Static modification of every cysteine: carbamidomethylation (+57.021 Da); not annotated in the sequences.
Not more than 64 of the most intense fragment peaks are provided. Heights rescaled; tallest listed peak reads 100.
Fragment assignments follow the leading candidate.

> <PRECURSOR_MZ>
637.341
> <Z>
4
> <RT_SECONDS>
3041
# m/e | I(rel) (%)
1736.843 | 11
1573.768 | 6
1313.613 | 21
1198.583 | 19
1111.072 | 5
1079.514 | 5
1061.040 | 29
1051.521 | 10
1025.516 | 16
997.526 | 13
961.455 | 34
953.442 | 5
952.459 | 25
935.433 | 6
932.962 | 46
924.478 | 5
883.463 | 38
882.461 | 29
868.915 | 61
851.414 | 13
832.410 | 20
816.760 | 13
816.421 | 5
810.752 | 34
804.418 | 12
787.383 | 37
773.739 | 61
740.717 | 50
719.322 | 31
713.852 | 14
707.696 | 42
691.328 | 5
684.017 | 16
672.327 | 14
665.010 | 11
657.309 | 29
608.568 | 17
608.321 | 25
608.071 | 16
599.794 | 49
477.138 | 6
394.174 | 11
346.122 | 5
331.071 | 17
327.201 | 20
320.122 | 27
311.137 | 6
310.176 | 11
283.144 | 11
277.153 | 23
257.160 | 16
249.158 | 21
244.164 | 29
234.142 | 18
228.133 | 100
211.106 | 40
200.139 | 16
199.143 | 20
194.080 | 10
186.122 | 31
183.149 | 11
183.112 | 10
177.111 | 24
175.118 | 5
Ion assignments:
234.142 y2
394.174 y3
952.459 y8
1051.521 y9
1198.583 y10
599.794 y10²⁺
1313.613 y11
657.309 y11²⁺
713.852 y12²⁺
1573.768 y13
787.383 y13²⁺
1736.843 y14
868.915 y14²⁺
932.962 y15²⁺
665.010 y16³⁺
1025.516 y17²⁺
684.017 y17³⁺
1061.040 y18²⁺
707.696 y18³⁺
740.717 y19³⁺
773.739 y20³⁺
816.421 y21³⁺
228.133 b2
327.201 b3
211.106 b2-NH3
310.176 b3-NH3
200.139 a2
186.122 internal GK
199.143 internal VV
257.160 internal AGK
283.144 internal YF-CO
311.137 internal YF
816.760 y21³⁺ 13C
Putative peptide: VQVVAGKKYFIDFVARETTCSK, firm
Modifications: only the fixed ones
Chemical formula: C115H184N30O33S
Calculated mass: 2545.3363 Da
Intensity explained: 63%
Taxon: Homo sapiens
Order taken from the database: A15-T19, S21-K22

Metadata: The sample material stems from Homo sapiens. Sample conditions: material: urine; method: MStern blot, Q Exactive, 75 min gradient, DDA. Proteins were proteolysed with trypsin. Frag. method: HCD.